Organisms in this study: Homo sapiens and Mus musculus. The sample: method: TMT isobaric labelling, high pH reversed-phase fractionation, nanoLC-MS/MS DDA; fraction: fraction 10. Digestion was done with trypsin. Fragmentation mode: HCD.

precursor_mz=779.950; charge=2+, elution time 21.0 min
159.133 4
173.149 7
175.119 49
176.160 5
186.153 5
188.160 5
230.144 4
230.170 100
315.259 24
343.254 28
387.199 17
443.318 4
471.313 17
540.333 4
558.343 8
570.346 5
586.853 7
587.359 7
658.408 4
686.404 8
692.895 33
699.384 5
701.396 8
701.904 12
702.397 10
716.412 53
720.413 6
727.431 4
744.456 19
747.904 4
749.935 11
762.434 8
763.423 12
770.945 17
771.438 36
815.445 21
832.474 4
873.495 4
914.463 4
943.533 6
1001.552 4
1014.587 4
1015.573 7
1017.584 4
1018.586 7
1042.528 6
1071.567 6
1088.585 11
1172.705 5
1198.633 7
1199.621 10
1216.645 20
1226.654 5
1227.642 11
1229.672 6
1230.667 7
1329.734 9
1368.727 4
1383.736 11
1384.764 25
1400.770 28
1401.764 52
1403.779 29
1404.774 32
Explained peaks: 175.119 -> y1, 387.199 -> y3, 744.456 -> y4, 873.495 -> y5, 1001.552 -> y6, 1088.585 -> y7, 1216.645 -> y8, 343.254 -> b1, 471.313 -> b2, 558.343 -> b3, 686.404 -> b4, 815.445 -> b5, 1172.705 -> b6, 586.853 -> b6^2, 692.895 -> b8^2, 727.431 -> y4-NH3, 1071.567 -> y7-NH3, 1198.633 -> y8-H2O, 1199.621 -> y8-NH3, 540.333 -> b3-H2O, 315.259 -> a1, 443.318 -> a2, 658.408 -> a4, 770.945 -> parent-H2O^2, 771.438 -> parent-NH3^2, 570.346 -> int. K(+229.16)PD, 699.384 -> int. EK(+229.16)PD, 702.397 -> int. SQEK(+229.16), 230.170 -> tag ion, 587.359 -> b6^2 13C
Ranked matches: {"(+229.16)-IQSQEK(+229.16)PDR": "99%"}
Chemical formula: C61[13C]8H117N17[15N]2O21
Calculated mass: 1557.8881 Da
Bonds covered: 7 of 8
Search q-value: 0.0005
Neutral mass: 1557.885 Da
Specificity: one end was not made by the enzyme